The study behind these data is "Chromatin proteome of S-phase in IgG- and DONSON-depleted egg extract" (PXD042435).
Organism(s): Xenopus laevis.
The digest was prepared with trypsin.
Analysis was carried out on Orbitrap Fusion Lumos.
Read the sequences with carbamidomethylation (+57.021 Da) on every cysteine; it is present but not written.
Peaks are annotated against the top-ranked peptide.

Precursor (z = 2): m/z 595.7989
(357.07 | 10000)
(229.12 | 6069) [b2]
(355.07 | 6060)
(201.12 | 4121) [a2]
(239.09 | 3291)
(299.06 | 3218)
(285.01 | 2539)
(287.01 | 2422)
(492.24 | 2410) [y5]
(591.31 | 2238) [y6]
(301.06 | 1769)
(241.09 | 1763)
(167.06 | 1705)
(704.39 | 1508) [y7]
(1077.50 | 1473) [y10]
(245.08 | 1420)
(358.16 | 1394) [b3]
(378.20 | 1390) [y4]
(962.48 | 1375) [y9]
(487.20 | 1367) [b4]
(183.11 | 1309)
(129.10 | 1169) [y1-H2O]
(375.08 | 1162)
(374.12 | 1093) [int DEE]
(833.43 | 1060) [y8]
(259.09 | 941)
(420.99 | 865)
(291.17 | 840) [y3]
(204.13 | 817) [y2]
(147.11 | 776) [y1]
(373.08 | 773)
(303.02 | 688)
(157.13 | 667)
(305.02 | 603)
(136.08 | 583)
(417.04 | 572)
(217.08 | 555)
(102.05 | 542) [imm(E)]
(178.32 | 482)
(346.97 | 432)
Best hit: IDEELVNSSGK
ID confidence: confident, 99%
Next best: nothing close
PTMs: none
Formula: C49H83N13O21
Monoisotopic mass: 1189.5826 Da
Precursor mass error: +0.5 ppm
Intensity explained: 40%
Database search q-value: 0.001
Neutral mass: 1189.583 Da
Order taken from the database: none